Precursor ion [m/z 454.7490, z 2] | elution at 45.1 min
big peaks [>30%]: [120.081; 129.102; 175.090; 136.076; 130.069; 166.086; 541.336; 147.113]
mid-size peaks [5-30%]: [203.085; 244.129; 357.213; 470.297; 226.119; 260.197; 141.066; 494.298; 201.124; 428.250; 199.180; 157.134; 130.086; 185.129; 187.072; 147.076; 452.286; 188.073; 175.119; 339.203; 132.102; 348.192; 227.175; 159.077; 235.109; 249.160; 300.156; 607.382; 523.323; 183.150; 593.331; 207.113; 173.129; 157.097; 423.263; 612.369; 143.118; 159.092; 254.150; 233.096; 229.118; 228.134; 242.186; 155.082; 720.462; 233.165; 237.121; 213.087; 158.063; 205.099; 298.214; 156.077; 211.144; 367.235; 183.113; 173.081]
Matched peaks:
- 166.09: y1 +F
- 237.12: y2 +A
- 593.33: y5 +DKI
- 203.09: b2 +MA
- 175.09: a2
- 300.16: internal ALD
- 357.21: internal LDK
- 428.25: internal ALDK
- 470.30: internal LDKI
- 120.08: imm F
Peptide candidates:
1. MALDKIAF	tentative, 50%
Measured neutral mass: 907.483 Da

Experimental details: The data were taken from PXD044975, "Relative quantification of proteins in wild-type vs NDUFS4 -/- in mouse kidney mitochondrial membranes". The sample analysed here came from Mus musculus. Conditions of this sample: material: kidney mitochondrial membranes; genotype: wild type; health: healthy; time: age 4-5 weeks. Proteins were cut into peptides with trypsin. The instrument in this experiment was Q Exactive HF; ions were fragmented by HCD.